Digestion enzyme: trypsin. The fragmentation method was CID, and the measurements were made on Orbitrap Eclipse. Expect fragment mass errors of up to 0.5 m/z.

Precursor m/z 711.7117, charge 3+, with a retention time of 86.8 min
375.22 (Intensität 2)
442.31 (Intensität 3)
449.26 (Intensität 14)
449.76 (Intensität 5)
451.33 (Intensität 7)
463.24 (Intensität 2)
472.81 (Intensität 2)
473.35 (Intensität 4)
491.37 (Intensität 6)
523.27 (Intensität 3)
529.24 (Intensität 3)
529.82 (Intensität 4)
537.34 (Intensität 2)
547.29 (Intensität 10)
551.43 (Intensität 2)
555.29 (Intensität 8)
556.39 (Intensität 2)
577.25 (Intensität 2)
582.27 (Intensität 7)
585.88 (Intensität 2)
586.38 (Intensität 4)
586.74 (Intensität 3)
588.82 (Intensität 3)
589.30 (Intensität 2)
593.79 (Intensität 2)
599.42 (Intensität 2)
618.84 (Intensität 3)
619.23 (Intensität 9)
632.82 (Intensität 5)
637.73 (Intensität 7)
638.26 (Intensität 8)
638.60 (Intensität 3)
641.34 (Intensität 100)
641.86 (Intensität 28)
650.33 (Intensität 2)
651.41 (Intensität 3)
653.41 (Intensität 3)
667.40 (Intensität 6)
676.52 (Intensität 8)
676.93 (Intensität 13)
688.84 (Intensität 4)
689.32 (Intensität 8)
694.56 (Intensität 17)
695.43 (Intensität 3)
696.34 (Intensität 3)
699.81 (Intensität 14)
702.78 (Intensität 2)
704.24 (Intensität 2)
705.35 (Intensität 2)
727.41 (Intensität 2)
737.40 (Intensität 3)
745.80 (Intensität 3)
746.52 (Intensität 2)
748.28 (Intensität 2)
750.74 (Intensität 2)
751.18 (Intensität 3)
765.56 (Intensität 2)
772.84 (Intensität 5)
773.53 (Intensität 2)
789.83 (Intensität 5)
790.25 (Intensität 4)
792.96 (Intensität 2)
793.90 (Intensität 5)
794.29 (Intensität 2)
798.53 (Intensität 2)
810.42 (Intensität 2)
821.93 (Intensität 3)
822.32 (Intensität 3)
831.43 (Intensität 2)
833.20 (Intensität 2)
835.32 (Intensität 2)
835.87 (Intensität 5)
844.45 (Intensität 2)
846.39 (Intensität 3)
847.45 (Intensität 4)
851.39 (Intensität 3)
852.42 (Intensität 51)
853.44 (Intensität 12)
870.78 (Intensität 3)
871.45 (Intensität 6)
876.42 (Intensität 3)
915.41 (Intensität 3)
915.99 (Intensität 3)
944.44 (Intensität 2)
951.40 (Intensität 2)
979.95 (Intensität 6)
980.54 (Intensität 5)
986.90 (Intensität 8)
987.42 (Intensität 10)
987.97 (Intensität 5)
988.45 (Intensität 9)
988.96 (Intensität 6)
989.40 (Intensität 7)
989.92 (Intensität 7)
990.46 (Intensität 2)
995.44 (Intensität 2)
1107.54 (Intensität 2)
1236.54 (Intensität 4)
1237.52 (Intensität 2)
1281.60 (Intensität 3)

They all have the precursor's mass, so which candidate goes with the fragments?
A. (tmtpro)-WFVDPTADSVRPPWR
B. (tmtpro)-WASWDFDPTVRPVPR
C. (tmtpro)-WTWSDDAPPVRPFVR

A, namely (tmtpro)-WFVDPTADSVRPPWR. For the b and y ions, the match counts are 14 for A, 6 for B and 7 for C.

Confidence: near certain, 99%
Fragment assignments:
* 449.26 = y7 2+
* 463.24 = a1
* 491.37 = b1
* 555.29 = y4
* 556.39 = y4 isotope
* 619.23 = b8 2+
* 638.26 = b2
* 641.34 = y11 2+
* 737.40 = b3
* 821.93 = y14 2+
* 852.42 = b4
* 853.44 = b4 isotope
* 1236.54 = b8
* 1237.52 = b8 isotope
* 1281.60 = y11